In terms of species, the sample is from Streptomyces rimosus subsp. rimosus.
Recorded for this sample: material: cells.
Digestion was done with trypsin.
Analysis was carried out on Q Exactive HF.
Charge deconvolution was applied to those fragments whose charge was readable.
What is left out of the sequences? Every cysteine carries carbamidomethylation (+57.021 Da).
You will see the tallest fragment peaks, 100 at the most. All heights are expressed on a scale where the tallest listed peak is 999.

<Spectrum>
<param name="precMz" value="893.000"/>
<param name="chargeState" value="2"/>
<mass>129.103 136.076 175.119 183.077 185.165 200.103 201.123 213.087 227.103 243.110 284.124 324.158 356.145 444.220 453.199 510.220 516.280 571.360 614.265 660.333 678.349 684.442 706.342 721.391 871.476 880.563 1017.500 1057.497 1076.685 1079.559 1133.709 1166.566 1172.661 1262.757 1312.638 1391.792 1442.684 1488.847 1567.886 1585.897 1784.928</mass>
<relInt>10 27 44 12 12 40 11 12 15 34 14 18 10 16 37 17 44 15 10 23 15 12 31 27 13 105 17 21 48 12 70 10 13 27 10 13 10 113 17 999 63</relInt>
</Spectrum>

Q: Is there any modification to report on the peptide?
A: None.

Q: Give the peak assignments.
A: {"y1": 175.119, "b2-NH3": 183.077, "b2": 200.103, "int. IS": 201.123, "int. PE": 227.103, "int. EGP": 284.124, "int. PPE": 324.158, "int. PEE": 356.145, "int. PPEE": 453.199, "int. PPEEG": 510.220, "y5": 571.360, "y6": 684.442, "y8": 880.563, "y10": 1076.685, "y11": 1133.709, "y12": 1262.757, "y13": 1391.792, "y14": 1488.847, "y15-H2O": 1567.886, "y15": 1585.897}

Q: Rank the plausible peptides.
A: AQPPEEGPVPVISPLVR, 0.99

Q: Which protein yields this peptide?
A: Dihydrolipoamide acetyltransferase component of pyruvate dehydrogenase complex (bkdB2, A0ABY3Z294), residues 163 to 179.

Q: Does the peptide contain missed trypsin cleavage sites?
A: Missed sites: 0.

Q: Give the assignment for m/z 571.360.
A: What appears at m/z 571.360 is y5, namely the last 5 residues (SPLVR), charge 1+.

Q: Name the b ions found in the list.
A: b2.